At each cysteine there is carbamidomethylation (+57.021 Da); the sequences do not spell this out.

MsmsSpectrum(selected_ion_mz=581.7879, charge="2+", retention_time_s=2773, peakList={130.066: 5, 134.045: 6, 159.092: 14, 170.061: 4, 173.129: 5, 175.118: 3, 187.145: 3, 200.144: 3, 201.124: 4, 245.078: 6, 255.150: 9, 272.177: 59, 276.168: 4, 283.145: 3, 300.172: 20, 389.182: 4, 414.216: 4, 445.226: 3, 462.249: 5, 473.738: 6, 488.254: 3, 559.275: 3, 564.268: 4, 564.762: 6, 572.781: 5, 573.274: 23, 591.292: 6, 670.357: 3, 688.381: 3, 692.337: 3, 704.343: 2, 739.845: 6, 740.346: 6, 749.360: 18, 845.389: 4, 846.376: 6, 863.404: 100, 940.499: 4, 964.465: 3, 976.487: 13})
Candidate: WINGTEWTR
Estimated confidence: very high
Modified residues: none
Precursor mass error: +3.9 ppm
Explained intensity: 74%
Cleavages seen: 8 of 8
From protein: C-type lectin domain family 2 member D (CLEC2D, Q9UHP7)
Precursor neutral mass: 1161.561 Da
Peak identities: y7 = 863.404, a2 = 272.177, precursor-NH3++ = 573.274, b2 = 300.172, y6 = 749.360, imm(W) = 159.092, y8 = 976.487, y7-NH3 = 846.376, y4 = 591.292, precursor-H2O++ = 572.781, y3 = 462.249, y7-H2O = 845.389, b3 = 414.216, y2 = 276.168, y5 = 692.337, y3-NH3 = 445.226, y1 = 175.118

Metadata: Sample species: Homo sapiens. Digestion of the proteins employed trypsin. Fragmented by HCD.